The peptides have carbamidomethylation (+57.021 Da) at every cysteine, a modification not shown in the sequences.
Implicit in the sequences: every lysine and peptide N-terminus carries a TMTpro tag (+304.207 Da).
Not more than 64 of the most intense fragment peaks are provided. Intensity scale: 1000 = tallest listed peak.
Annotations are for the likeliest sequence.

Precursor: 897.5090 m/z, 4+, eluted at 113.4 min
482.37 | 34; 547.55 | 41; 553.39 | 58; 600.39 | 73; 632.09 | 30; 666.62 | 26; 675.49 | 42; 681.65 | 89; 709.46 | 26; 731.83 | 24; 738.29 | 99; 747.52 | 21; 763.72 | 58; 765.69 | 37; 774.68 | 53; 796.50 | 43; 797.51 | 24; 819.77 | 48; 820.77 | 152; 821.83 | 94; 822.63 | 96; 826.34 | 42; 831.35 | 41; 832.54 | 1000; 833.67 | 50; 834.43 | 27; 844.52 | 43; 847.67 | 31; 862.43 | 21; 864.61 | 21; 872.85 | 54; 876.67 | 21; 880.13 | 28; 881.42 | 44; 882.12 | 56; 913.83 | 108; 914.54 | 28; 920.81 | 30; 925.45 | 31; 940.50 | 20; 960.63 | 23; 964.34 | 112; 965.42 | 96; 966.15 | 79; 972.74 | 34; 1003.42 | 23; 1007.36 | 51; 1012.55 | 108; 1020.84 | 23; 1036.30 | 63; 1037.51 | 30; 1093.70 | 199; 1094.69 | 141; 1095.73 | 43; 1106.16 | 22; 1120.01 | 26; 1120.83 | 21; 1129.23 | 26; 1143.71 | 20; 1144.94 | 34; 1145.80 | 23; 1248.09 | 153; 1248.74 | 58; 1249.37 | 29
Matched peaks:
y4: 482.37
y5 +A: 553.39
y7 +GV: 709.46
y8 +S: 796.50
y11 +PSL: 1093.70
y13^2 +NK: 820.77
y14^2 +W: 913.83
y15^2 +T: 964.34
b16^2: 1248.09
y8 M+1: 797.51
y11 M+1: 1094.69
Matches:
* LGDLWTLDIDTLTWNKPSLSGVAPLPR: 0.90
Modifications: only the fixed ones; Calculated mass: 3586.0056 Da; Precursor mass error: +0.4 ppm; Bonds covered: 8 of 26; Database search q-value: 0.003; Source protein: Host cell factor 1 (HCFC1, P51610); Organism: Homo sapiens; Neutral mass: 3586.007 Da

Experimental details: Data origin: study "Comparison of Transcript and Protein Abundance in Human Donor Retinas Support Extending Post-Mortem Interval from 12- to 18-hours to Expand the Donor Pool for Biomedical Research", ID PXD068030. The sample is from Homo sapiens. Experimental condition: material: retina (macular punch inferior to fovea); mixed in multiplex: post-mortem interval 12 h and 18 h, 7 donors; fraction: high pH fraction 40% acetonitrile. Proteins were digested with trypsin. Instrument used: Orbitrap Eclipse. Fragmentation used: CID. MS2 resolution: low (0.5 m/z tolerance).